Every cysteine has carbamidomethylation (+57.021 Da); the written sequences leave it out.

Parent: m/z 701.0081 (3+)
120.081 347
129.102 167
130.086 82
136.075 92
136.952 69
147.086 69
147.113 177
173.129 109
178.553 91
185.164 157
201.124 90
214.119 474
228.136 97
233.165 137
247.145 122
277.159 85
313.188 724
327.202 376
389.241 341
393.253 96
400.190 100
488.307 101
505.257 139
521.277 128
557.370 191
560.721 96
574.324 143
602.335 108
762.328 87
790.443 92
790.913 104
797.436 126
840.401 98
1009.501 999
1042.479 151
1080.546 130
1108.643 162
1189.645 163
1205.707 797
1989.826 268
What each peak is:
y1 147.113
y4 521.277
y6 797.436
y8 1009.501
y8^2 505.257
y9 1080.546
y1-H2O 129.102
y1-NH3 130.086
a2 233.165
immonium F 120.081
immonium Y 136.075
Peptide call: FINSGQTCIAPDYILCTK
Assignment confidence: 0.90
Calculated mass: 2100.0020 Da | Precursor error: +0.2 ppm

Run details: Species in the dataset: Spodoptera frugiperda and Trichoplusia ni. Recorded for this sample: strain: High Five; material: cells; extract: tryptic peptides, high pH reversed-phase prefractionated; method: MaxQuant Andromeda peak list, HCD FTMS. Cleavage enzyme: trypsin. Charge deconvolution was applied to those fragments whose charge was readable.